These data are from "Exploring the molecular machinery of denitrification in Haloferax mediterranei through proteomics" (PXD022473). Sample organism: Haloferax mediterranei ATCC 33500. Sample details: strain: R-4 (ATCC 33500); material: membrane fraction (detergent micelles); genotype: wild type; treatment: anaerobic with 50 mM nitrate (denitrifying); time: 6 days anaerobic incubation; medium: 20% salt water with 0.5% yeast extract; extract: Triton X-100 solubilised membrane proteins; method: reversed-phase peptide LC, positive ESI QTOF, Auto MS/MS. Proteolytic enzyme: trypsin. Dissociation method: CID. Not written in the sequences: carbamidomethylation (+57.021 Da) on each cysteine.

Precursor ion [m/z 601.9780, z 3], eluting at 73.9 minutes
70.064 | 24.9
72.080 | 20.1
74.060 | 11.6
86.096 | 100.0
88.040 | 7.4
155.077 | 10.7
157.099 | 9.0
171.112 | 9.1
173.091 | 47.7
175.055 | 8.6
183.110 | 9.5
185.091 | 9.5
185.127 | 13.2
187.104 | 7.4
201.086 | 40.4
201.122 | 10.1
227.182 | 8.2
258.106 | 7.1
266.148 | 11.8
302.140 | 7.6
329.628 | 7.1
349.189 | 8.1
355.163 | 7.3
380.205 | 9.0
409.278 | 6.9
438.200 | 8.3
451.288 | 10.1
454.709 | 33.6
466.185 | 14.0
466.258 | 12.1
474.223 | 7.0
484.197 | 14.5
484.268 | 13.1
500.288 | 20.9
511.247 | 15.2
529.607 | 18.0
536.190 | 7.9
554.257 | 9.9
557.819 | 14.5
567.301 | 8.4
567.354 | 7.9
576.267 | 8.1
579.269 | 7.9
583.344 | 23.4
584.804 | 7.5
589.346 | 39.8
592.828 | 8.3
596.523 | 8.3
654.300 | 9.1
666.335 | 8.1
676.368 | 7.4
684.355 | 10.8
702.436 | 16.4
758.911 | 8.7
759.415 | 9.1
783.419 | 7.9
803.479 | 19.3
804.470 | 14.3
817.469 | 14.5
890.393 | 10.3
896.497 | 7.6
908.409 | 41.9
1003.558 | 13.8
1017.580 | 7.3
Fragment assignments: y7 908.409; y7++ 454.709; y8++ +L 511.247; b2 +AE 201.086; b7 684.355; b8 +V 783.419; b9 +L 896.497; y7-H2O 890.393; b7-H2O 666.335; a2 173.091; internal PSVSIV 583.344; imm. P 70.064; imm. V 72.080; imm. T 74.060; imm. L/I 86.096
Candidate: AEPSVSIVLPTYNEER
Confidence in the match: probable, 90%
Mods: none; Molecular formula: C79H126N20O28; Calculated mass: 1802.9050 Da; Precursor error: +3.9 ppm; Matched intensity: 43%; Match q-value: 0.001; Protein's organism: Haloferax mediterranei; Observed mass: 1802.912 Da